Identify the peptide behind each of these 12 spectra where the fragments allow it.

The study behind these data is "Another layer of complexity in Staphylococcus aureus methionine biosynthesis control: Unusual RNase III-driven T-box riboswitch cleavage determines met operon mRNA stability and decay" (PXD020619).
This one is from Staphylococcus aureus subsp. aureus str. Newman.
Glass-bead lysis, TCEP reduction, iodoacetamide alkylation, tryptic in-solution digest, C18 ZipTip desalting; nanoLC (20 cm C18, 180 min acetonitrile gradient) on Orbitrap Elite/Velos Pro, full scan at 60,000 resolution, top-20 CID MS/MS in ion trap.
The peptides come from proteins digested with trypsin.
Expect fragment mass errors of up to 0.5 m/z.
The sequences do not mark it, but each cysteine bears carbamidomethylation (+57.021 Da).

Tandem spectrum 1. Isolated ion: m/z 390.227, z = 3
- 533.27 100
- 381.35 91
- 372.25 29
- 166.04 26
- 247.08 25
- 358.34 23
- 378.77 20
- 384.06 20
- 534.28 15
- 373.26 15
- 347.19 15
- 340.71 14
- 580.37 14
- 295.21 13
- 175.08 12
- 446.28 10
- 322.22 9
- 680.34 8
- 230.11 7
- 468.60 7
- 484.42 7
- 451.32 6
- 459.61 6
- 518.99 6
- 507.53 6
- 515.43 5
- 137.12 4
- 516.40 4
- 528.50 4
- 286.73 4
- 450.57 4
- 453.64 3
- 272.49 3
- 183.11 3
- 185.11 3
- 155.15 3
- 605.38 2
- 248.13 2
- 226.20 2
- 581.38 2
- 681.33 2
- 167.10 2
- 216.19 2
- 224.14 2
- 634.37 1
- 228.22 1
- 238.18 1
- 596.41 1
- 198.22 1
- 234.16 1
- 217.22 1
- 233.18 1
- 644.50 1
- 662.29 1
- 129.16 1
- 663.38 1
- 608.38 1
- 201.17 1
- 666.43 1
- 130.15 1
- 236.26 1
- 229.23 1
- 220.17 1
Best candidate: NK(+8)PLQEAPQK(+8)
Posterior probability: 90%
Cleavages seen: 4 of 9
From protein: Peptidase M16 family protein (NWMN_1188, A0A0H3K8A8)
Precursor neutral mass: 1167.659 Da
Residues whose order the peaks leave open: N1-P3, L4-Q5, A7-Q9
Matched peaks: 155.15 [y1 +K(+8)] | 451.32 [y4 +APQ] | 580.37 [y5 +E] | 175.08 [b3^2 +NK(+8)P] | 295.21 [b5^2 +LQ] | 137.12 [y1-18] | 581.38 [y5 13C]

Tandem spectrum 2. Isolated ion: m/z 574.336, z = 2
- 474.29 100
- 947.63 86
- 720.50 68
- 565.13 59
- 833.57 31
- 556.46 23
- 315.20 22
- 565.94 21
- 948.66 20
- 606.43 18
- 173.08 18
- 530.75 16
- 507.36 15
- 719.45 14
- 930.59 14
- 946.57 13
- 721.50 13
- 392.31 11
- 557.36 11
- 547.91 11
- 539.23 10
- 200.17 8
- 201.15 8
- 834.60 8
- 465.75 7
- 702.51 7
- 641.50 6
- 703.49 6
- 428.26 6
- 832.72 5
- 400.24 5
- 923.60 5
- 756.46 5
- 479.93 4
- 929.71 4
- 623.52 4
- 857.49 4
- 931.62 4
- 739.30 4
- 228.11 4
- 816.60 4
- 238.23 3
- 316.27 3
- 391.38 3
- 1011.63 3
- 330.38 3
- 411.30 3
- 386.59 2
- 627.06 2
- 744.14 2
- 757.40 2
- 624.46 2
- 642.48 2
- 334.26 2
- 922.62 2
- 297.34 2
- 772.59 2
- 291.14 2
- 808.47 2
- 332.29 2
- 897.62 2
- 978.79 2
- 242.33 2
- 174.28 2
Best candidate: SININVDTK(+8)K(+8)
Posterior probability: 99%
Cleavages seen: 8 of 9
From protein: 65 kDa membrane protein (NWMN_1872, A6QIG2)
Precursor neutral mass: 1146.657 Da
Residues whose order the peaks leave open: none
Matched peaks: 392.31 [y3 +TK(+8)K(+8)] | 507.36 [y4 +D] | 606.43 [y5 +V] | 720.50 [y6 +N] | 833.57 [y7 +I] | 947.63 [y8 +N] | 474.29 [y8^2] | 530.75 [y9^2 +I] | 201.15 [b2 +SI] | 315.20 [b3 +N] | 428.26 [b4 +I] | 641.50 [b6 +NV] | 756.46 [b7 +D] | 857.49 [b8 +T] | 702.51 [y6-18] | 816.60 [y7-17] | 929.71 [y8-18] | 930.59 [y8-17] | 411.30 [b4-17] | 623.52 [b6-18] | 173.08 [a2] | 400.24 [a4] | 565.13 [precursor-18^2] | 642.48 [b6 13C] | 721.50 [y6 13C] | 757.40 [b7 13C] | 834.60 [y7 13C] | 931.62 [y8-17 13C] | 948.66 [y8 13C]

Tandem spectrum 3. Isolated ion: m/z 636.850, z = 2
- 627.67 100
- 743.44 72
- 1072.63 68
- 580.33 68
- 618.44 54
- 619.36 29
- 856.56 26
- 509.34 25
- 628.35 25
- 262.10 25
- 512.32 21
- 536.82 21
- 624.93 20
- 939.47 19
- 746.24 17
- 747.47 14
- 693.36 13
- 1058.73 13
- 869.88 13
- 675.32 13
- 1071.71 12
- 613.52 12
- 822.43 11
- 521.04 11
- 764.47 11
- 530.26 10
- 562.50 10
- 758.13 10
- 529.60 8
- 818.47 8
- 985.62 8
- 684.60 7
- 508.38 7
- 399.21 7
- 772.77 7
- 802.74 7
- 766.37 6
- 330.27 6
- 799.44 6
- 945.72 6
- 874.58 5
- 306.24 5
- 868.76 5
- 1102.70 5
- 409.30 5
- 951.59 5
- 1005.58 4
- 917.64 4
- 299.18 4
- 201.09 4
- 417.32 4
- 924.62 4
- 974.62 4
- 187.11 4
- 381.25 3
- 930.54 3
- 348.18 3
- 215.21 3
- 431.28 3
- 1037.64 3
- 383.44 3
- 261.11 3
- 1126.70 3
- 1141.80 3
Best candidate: TVSELYAPISGK(+8)
Posterior probability: 99%
Cleavages seen: 7 of 11
From protein: Glycine cleavage system H protein (gcvH, A6QFB6)
Precursor neutral mass: 1271.685 Da
Residues whose order the peaks leave open: T1-V2, P8-I9, S10-K12
Matched peaks: 299.18 [y3 +SGK(+8)] | 509.34 [y5 +PI] | 580.33 [y6 +A] | 743.44 [y7 +Y] | 856.56 [y8 +L] | 985.62 [y9 +E] | 1072.63 [y10 +S] | 536.82 [y10^2] | 201.09 [b2 +TV] | 417.32 [b4 +SE] | 530.26 [b5 +L] | 693.36 [b6 +Y] | 764.47 [b7 +A] | 974.62 [b9 +PI] | 399.21 [b4-18] | 512.32 [b5-18] | 675.32 [b6-18] | 627.67 [precursor-18^2]

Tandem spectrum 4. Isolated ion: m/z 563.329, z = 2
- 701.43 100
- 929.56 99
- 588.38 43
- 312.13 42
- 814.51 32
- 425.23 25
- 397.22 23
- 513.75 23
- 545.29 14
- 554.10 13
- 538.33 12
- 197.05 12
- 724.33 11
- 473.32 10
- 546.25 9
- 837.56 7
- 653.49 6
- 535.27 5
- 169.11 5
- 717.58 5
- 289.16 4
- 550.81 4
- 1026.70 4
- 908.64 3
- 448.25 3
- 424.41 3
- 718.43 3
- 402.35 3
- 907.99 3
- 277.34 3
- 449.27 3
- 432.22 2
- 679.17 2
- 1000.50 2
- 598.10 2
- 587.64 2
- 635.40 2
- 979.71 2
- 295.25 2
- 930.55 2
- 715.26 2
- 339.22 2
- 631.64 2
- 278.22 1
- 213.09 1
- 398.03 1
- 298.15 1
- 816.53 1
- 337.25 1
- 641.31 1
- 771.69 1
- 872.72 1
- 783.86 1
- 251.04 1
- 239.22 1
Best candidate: (+26)-VADILDAIAAK
Posterior probability: 80%
Alternative assignments: something else - 20%
Precursor neutral mass: 1124.643 Da
Matched peaks: 289.16 [y3 +AAK] | 402.35 [y4 +I] | 473.32 [y5 +A] | 588.38 [y6 +D] | 701.43 [y7 +L] | 814.51 [y8 +I] | 929.56 [y9 +D] | 1000.50 [y10 +A] | 197.05 [b2 +(+26)-VA] | 312.13 [b3 +D] | 425.23 [b4 +I] | 538.33 [b5 +L] | 653.49 [b6 +D] | 724.33 [b7 +A] | 837.56 [b8 +I] | 908.64 [b9 +A] | 169.11 [a2] | 397.22 [a4] | 554.10 [precursor-18^2] | 930.55 [y9 13C]

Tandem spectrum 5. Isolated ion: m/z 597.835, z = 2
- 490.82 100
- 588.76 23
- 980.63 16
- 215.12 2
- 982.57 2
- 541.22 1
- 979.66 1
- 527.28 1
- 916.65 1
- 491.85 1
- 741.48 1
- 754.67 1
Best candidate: LTPENLAGMIK(+8)
Posterior probability: 90%
Cleavages seen: 1 of 10
From protein: Aspartyl/glutamyl-tRNA(Asn/Gln) amidotransferase subunit B (gatB, A6QIC7)
Precursor neutral mass: 1193.655 Da
Residues whose order the peaks leave open: L1-T2, P3-K11
Matched peaks: 980.63 [y9] | 490.82 [y9^2] | 588.76 [precursor-18^2]

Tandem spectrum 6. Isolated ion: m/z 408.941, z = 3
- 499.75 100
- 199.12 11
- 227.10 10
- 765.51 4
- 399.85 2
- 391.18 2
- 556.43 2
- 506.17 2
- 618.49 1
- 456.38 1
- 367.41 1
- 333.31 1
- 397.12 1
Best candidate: IIPK(+8)PVIAMVK(+8)
Posterior probability: 90%
Cleavages seen: 2 of 10
From protein: 1,4-dihydroxy-2-naphthoyl-CoA synthase (menB, Q99V48)
Precursor neutral mass: 1223.801 Da
Residues whose order the peaks leave open: P3-K4, P5-K11
Matched peaks: 765.51 [y7] | 499.75 [y9^2 +PK(+8)] | 227.10 [b2 +II] | 199.12 [a2]

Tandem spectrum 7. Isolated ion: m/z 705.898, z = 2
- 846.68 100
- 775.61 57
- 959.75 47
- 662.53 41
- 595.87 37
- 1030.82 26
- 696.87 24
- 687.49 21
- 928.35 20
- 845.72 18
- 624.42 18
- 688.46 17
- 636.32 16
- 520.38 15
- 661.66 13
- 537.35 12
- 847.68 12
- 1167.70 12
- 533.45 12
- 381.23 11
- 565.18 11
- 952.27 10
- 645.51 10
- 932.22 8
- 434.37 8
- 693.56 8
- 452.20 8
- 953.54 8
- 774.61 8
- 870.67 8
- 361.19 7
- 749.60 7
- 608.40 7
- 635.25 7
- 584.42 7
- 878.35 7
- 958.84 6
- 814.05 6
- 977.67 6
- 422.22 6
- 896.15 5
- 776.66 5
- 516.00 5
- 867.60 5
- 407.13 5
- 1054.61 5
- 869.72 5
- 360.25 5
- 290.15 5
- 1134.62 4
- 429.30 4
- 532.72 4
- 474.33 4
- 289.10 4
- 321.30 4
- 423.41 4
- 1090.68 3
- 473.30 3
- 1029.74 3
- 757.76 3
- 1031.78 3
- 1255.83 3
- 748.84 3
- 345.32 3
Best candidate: YGCALAIEVLK(+8)R(+10)
Posterior probability: 99%
Cleavages seen: 10 of 11
From protein: Glutamyl-aminopeptidase (NWMN_2354, A0A0H3KEZ7)
Precursor neutral mass: 1409.781 Da
Residues whose order the peaks leave open: K11-R12
Matched peaks: 321.30 [y2 +K(+8)R(+10)] | 434.37 [y3 +L] | 533.45 [y4 +V] | 662.53 [y5 +E] | 775.61 [y6 +I] | 846.68 [y7 +A] | 959.75 [y8 +L] | 1030.82 [y9 +A] | 516.00 [y9^2] | 595.87 [y10^2 +C] | 624.42 [y11^2 +G] | 381.23 [b3 +YGC] | 452.20 [b4 +A] | 636.32 [b6 +LA] | 749.60 [b7 +I] | 878.35 [b8 +E] | 977.67 [b9 +V] | 1090.68 [b10 +L] | 645.51 [y5-17] | 537.35 [a5] | 608.40 [a6] | 696.87 [precursor-18^2] | 776.66 [y6 13C] | 847.68 [y7 13C] | 1031.78 [y9 13C]

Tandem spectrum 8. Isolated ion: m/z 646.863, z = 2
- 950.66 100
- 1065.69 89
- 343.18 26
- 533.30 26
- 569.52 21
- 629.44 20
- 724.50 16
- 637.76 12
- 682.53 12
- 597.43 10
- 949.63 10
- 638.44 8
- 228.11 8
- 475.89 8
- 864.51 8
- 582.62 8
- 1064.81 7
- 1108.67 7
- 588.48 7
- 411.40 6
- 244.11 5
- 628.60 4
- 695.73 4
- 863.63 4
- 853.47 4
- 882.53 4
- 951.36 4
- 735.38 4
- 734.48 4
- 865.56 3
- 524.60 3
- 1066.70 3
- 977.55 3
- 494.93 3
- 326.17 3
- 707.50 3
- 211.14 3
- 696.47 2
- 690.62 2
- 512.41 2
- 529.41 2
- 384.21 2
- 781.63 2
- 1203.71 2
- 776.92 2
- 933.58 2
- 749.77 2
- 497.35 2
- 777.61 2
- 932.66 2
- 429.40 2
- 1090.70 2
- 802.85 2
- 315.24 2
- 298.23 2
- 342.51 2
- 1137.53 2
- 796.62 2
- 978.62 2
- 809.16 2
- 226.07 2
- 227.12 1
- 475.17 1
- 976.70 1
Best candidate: VQDPGNLGTLIR(+10)
Posterior probability: 99%
Cleavages seen: 10 of 11
From protein: SpoU rRNA Methylase family protein (NWMN_1048, A0A0H3KFV4)
Precursor neutral mass: 1291.711 Da
Residues whose order the peaks leave open: none
Matched peaks: 411.40 [y3 +LIR(+10)] | 512.41 [y4 +T] | 569.52 [y5 +G] | 682.53 [y6 +L] | 853.47 [y8 +GN] | 950.66 [y9 +P] | 475.89 [y9^2] | 1065.69 [y10 +D] | 533.30 [y10^2] | 597.43 [y11^2 +Q] | 228.11 [b2 +VQ] | 343.18 [b3 +D] | 497.35 [b5 +PG] | 724.50 [b7 +NL] | 882.53 [b9 +GT] | 1108.67 [b11 +LI] | 932.66 [y9-18] | 933.58 [y9-17] | 211.14 [b2-17] | 326.17 [b3-17] | 707.50 [b7-17] | 864.51 [b9-18] | 977.55 [b10-18] | 1090.70 [b11-18] | 315.24 [a3] | 696.47 [a7] | 637.76 [precursor-18^2] | 1066.70 [y10 13C]

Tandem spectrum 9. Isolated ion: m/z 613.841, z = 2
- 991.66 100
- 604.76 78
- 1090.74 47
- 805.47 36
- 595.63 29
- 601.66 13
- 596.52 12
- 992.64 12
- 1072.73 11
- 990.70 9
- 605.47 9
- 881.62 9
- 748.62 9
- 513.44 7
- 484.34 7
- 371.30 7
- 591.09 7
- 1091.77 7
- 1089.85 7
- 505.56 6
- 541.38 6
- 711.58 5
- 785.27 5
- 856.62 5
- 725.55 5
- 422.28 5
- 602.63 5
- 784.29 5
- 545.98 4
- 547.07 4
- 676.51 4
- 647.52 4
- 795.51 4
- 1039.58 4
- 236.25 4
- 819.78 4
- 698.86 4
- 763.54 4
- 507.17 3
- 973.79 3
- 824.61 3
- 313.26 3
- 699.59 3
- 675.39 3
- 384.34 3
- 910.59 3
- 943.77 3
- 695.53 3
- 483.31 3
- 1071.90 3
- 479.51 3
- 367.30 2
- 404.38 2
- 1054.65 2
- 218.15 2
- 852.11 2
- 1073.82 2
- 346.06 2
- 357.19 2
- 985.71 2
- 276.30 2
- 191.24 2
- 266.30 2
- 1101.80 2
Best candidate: K(+8)VWGTYLSEK(+8)
Posterior probability: 99%
Cleavages seen: 9 of 9
Precursor neutral mass: 1225.667 Da
Residues whose order the peaks leave open: none
Matched peaks: 371.30 [y3 +SEK(+8)] | 484.34 [y4 +L] | 647.52 [y5 +Y] | 748.62 [y6 +T] | 805.47 [y7 +G] | 991.66 [y8 +W] | 1090.74 [y9 +V] | 545.98 [y9^2] | 236.25 [b2 +K(+8)V] | 479.51 [b4 +WG] | 856.62 [b7 +TYL] | 943.77 [b8 +S] | 1072.73 [b9 +E] | 266.30 [y2-18] | 404.38 [b3-18] | 725.55 [b6-18] | 1054.65 [b9-18] | 604.76 [precursor-18^2] | 992.64 [y8 13C] | 1073.82 [b9 13C] | 1091.77 [y9 13C]

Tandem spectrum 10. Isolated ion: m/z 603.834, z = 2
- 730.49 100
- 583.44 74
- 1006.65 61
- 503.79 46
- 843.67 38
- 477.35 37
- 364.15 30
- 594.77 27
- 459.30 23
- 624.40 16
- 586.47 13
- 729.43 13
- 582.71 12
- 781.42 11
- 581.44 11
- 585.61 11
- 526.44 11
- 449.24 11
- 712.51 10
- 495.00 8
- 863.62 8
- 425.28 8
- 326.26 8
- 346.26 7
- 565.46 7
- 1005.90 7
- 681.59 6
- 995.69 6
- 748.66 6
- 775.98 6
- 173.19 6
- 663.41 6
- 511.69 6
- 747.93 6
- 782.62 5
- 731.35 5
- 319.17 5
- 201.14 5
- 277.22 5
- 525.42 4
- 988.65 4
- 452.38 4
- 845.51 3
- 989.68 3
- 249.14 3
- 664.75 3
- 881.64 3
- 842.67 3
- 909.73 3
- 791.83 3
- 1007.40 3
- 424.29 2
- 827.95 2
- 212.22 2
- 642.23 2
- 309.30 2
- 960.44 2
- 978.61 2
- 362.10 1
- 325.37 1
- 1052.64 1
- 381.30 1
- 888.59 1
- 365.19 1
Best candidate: SIYLFGTVNGK(+8)
Posterior probability: 99%
Cleavages seen: 9 of 10
Precursor neutral mass: 1205.653 Da
Residues whose order the peaks leave open: S1-I2
Matched peaks: 212.22 [y2 +GK(+8)] | 326.26 [y3 +N] | 425.28 [y4 +V] | 526.44 [y5 +T] | 583.44 [y6 +G] | 730.49 [y7 +F] | 843.67 [y8 +L] | 1006.65 [y9 +Y] | 503.79 [y9^2] | 201.14 [b2 +SI] | 364.15 [b3 +Y] | 477.35 [b4 +L] | 624.40 [b5 +F] | 881.64 [b8 +GTV] | 995.69 [b9 +N] | 1052.64 [b10 +G] | 565.46 [y6-18] | 712.51 [y7-18] | 988.65 [y9-18] | 495.00 [y9-18^2] | 346.26 [b3-18] | 459.30 [b4-18] | 663.41 [b6-18] | 863.62 [b8-18] | 978.61 [b9-17] | 173.19 [a2] | 449.24 [a4] | 594.77 [precursor-18^2] | 365.19 [b3 13C] | 731.35 [y7 13C]

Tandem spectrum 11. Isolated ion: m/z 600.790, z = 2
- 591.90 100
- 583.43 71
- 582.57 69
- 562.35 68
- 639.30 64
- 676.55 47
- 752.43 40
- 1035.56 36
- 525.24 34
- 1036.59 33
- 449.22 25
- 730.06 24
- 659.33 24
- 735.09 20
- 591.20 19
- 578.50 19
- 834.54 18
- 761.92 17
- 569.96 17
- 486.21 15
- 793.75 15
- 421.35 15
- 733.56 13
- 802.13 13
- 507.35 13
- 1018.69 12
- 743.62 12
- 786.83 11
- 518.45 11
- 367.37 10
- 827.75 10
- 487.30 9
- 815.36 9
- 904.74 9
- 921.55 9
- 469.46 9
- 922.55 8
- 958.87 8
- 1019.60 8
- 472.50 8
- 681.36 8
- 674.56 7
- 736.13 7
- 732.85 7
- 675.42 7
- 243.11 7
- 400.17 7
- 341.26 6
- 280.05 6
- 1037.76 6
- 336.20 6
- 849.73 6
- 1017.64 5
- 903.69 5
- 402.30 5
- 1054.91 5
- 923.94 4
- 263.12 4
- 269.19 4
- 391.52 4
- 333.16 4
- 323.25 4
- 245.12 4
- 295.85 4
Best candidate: FMGILNGTSNF
Posterior probability: 99%
Cleavages seen: 9 of 10
From protein: Homoserine dehydrogenase (metL, A0A0H3K8E1)
Precursor neutral mass: 1199.565 Da
Residues whose order the peaks leave open: F1-M2
Matched peaks: 280.05 [y2 +NF] | 525.24 [y5 +GTS] | 639.30 [y6 +N] | 752.43 [y7 +L] | 922.55 [y9 +GI] | 336.20 [b3 +FMG] | 449.22 [b4 +I] | 562.35 [b5 +L] | 676.55 [b6 +N] | 733.56 [b7 +G] | 834.54 [b8 +T] | 921.55 [b9 +S] | 1035.56 [b10 +N] | 263.12 [y2-17] | 507.35 [y5-18] | 659.33 [b6-17] | 1017.64 [b10-18] | 421.35 [a4] | 591.90 [precursor-18^2]

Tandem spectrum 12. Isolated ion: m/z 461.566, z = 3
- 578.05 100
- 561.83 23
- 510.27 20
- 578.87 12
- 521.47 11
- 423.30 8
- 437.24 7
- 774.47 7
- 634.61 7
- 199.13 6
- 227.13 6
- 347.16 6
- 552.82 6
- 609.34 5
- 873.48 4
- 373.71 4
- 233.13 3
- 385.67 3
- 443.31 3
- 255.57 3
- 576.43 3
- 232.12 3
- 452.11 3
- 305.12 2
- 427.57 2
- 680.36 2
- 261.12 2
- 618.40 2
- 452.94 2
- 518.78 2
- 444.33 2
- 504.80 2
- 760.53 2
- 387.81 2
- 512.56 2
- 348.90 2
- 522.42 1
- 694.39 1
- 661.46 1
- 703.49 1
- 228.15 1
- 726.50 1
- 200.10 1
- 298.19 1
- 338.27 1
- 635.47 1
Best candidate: FIGHTFAVYDGR
Posterior probability: 99%
Cleavages seen: 7 of 11
From protein: Small ribosomal subunit protein uS19 (rpsS, A6QJ88)
Precursor neutral mass: 1381.676 Da
Residues whose order the peaks leave open: G3-F6, G11-R12
Matched peaks: 232.12 [y2 +GR] | 347.16 [y3 +D] | 510.27 [y4 +Y] | 609.34 [y5 +V] | 680.36 [y6 +A] | 561.83 [y10^2] | 618.40 [y11^2 +I] | 261.12 [b2 +FI] | 774.47 [b7] | 873.48 [b8 +V] | 576.43 [b10^2 +YD] | 552.82 [y10-18^2] | 233.13 [a2]